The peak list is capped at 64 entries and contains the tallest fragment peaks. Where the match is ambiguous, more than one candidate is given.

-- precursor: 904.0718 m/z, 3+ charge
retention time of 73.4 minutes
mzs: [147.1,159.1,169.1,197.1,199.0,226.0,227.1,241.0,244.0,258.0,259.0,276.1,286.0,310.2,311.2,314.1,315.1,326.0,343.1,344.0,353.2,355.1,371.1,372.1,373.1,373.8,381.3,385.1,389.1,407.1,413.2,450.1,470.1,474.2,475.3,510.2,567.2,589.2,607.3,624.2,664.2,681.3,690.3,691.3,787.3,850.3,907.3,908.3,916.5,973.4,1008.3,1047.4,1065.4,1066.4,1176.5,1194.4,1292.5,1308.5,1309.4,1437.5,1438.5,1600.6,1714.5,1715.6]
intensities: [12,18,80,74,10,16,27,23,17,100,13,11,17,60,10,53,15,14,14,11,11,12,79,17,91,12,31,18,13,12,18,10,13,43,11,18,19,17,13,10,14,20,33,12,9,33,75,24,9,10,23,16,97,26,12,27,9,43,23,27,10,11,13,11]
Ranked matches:
  C[+57.0215]GLVPVLAE[+57.0215]NYENEGTGC[+57.0215]TDTPEK (confidence 40%)
  C[+57.0215]GLVPVLAENYE[+57.0215]NEGTGC[+57.0215]TDTPEK (confidence 10%)
  [+57.0215]-C[+57.0215]GLVPVLAENYENEGTGC[+57.0215]TDTPEK (confidence 10%)
  another sequence or form (confidence 40%)
Localization is not certain.
Fragment matches for the first candidate: 147.1 (y1), 276.1 (y2), 355.1 (y3-H2O), 373.1 (y3), 474.2 (y4), 475.3 (y4 iso1), 589.2 (y5), 690.3 (y6), 691.3 (y6 iso1), 850.3 (y7), 907.3 (y8), 908.3 (y8 iso1), 1008.3 (y9), 1047.4 (y10-H2O), 1065.4 (y10), 1066.4 (y10 iso1), 1176.5 (y11-H2O), 1194.4 (y11), 1308.5 (y12), 1309.4 (y12 iso1), 1437.5 (y13), 1438.5 (y13 iso1), 1600.6 (y14), 1714.5 (y15), 1715.6 (y15 iso1)

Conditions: Proteins were digested with trypsin. Frag. method: HCD. Low-resolution MS/MS; allow 0.5 m/z on fragment masses.